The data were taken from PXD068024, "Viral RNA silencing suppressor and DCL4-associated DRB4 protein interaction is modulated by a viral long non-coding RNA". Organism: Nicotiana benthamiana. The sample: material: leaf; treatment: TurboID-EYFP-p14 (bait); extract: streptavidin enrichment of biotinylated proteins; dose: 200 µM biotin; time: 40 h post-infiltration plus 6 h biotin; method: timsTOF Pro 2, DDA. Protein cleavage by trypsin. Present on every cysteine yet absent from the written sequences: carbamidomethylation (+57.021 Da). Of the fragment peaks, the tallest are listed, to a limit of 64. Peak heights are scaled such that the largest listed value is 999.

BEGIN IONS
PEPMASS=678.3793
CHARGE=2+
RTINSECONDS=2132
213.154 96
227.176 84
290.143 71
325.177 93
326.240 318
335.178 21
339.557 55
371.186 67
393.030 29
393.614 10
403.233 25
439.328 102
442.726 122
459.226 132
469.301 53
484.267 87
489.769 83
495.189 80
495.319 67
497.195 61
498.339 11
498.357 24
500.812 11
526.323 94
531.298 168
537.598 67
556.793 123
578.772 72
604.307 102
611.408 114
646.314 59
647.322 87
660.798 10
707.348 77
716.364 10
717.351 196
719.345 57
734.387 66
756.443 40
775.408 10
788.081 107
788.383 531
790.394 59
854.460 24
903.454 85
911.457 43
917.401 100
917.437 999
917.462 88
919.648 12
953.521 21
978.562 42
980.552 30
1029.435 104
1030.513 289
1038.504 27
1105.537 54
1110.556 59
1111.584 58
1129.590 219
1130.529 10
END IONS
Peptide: LLVLEAADQLDR
ID confidence: 99%
Mods: none
Formula: C59H102N16O20
Calculated monoisotopic mass: 1354.7456 Da
Intensity explained: 56%
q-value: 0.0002
Protein: Acyl-CoA dehydrogenase IBR3 (LOC107781883, A0A1S3Z157)
Measured neutral mass: 1354.744 Da
Stretches of unproven order: D11-R12
Matched peaks: 227.176 b2, 290.143 y2, 326.240 b3, 403.233 y3, 439.328 b4, 459.226 y8^2, 531.298 y4, 556.793 y10-17^2, 646.314 y5, 717.351 y6, 788.383 y7, 917.437 y8, 953.521 b9, 1030.513 y9, 1111.584 y10-18, 1129.590 y10